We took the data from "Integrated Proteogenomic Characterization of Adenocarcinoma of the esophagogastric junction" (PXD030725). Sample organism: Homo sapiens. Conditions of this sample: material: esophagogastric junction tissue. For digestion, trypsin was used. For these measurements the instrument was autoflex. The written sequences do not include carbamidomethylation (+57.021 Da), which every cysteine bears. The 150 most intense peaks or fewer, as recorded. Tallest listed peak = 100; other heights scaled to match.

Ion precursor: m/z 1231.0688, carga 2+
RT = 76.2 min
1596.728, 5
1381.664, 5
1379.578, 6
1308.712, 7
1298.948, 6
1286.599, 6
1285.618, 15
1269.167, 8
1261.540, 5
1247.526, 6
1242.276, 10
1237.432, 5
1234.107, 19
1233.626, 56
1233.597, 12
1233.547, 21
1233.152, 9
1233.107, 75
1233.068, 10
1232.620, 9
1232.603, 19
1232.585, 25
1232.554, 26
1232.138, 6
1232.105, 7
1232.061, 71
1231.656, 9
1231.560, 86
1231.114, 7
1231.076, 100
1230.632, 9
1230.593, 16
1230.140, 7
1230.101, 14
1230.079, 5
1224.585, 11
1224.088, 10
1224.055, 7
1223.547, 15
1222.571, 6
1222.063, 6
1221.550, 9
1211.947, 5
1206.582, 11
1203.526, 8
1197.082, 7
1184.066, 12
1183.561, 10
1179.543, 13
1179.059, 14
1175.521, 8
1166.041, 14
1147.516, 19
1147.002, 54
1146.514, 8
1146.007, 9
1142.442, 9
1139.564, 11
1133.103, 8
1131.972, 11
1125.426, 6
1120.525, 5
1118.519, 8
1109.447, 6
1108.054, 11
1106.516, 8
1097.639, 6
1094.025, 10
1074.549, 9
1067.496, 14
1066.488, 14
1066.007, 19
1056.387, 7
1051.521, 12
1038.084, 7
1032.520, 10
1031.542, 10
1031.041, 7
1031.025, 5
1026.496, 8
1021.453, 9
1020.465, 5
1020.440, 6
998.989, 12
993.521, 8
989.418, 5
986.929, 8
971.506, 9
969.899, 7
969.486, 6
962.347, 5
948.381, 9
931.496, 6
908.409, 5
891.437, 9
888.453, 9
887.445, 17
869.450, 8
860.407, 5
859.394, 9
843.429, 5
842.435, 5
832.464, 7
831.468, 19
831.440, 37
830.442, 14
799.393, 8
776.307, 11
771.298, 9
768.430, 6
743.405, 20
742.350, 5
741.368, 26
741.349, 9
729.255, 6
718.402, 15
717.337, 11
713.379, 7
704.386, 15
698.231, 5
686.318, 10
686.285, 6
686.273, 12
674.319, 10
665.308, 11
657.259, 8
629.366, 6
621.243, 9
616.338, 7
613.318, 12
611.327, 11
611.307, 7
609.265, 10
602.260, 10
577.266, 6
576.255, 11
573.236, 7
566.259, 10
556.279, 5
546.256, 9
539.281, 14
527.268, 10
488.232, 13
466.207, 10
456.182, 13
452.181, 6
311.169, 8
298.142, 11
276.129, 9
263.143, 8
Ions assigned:
- 609.265: y5
- 1066.488: y9
- 1286.599: y11 +GY
- 1146.007: y21^2
- 539.281: b6
- 741.368: b8 +AM
- 1118.519: b11 +DYV
- 1175.521: b12 +G
- 1067.496: y9 isotope
- 1146.514: y21^2 isotope
Rank 1: AVPEAAAMDYVGGYALCLDM[Oxidation]TAR
Reliability: very likely, 90%
Mods: oxidation on M20; Calculated monoisotopic mass: 2460.1124 Da; Cleavages seen: 7 of 22; Protein: Oxaloacetate tautomerase FAHD1, mitochondrial (FAHD1, Q6P587); Position in protein: 81-103; Protein's organism: Homo sapiens; Order not fixed by the main ion series: A1-V2, P3-A6, A7-M8, D9-V11, G13-Y14, A15-L18, D19-R23